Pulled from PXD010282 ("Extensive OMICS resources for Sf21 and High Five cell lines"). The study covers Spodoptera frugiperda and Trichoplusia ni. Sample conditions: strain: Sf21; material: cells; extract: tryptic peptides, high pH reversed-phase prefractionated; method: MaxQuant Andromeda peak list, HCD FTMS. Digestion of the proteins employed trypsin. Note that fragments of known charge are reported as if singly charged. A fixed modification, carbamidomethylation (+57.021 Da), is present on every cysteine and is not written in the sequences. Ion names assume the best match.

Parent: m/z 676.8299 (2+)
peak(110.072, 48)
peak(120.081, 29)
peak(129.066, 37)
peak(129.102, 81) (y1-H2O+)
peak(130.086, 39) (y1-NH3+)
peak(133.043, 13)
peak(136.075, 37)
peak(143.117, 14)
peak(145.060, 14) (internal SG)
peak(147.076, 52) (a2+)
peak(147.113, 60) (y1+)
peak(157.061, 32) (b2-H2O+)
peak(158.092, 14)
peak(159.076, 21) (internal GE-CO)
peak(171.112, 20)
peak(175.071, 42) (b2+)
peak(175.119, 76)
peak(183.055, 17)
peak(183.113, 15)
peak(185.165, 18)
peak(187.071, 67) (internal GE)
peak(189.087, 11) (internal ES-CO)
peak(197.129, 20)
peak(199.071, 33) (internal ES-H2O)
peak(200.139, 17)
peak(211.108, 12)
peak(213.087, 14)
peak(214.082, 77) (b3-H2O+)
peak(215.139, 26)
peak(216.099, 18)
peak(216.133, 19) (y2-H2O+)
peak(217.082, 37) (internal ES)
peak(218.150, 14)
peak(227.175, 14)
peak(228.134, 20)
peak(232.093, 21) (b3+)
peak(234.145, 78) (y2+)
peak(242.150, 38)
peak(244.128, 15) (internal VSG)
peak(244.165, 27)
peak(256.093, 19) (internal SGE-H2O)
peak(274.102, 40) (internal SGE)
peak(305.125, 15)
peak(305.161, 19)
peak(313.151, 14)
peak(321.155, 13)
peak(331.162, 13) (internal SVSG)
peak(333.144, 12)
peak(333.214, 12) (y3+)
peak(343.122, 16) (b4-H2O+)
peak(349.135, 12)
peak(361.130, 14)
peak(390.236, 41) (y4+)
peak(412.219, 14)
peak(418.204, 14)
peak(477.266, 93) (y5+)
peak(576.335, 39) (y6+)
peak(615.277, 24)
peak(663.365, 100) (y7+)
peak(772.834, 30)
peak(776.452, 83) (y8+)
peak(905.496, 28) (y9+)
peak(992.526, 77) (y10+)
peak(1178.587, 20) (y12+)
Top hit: SSGESELSVSGVSK (confidence 99%)
Molecular formula: C54H93N15O25
Monoisotopic mass: 1351.6467 Da
Precursor error: -1.1 ppm
Intensity explained: 63%
Neutral mass: 1351.645 Da
Residues whose order the peaks leave open: none